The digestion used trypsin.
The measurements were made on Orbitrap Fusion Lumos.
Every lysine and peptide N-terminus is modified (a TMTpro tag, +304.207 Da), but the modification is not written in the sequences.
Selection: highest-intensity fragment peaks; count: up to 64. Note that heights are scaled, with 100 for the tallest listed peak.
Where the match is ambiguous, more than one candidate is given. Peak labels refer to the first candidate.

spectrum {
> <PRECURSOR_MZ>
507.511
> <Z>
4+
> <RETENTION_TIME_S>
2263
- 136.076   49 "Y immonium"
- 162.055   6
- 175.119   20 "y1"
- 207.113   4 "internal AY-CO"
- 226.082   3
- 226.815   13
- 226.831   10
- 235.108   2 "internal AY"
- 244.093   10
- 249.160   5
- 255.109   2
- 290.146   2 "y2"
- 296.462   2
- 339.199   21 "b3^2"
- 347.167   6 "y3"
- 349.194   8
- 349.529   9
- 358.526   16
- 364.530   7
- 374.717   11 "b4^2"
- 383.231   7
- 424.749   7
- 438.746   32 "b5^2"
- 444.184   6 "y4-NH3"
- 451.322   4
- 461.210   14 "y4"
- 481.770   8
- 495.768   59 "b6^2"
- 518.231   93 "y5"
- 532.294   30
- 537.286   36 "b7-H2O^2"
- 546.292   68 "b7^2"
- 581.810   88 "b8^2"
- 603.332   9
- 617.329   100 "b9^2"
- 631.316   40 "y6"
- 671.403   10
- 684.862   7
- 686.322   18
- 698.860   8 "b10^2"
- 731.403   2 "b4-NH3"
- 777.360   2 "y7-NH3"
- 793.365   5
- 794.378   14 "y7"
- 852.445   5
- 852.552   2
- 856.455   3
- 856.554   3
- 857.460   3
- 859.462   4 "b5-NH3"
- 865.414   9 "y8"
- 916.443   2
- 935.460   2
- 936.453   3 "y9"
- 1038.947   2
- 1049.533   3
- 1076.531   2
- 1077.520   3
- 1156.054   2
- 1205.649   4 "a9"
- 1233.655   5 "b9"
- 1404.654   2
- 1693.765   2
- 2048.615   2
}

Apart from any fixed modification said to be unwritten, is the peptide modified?
Negative.

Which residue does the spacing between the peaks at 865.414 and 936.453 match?
The interval measures 71.039 and matches alanine (A), residue mass 71.037.

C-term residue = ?
The residue is arginine (R).

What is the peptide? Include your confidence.
RTDAQNTAAYIGNGDR, secure, 99%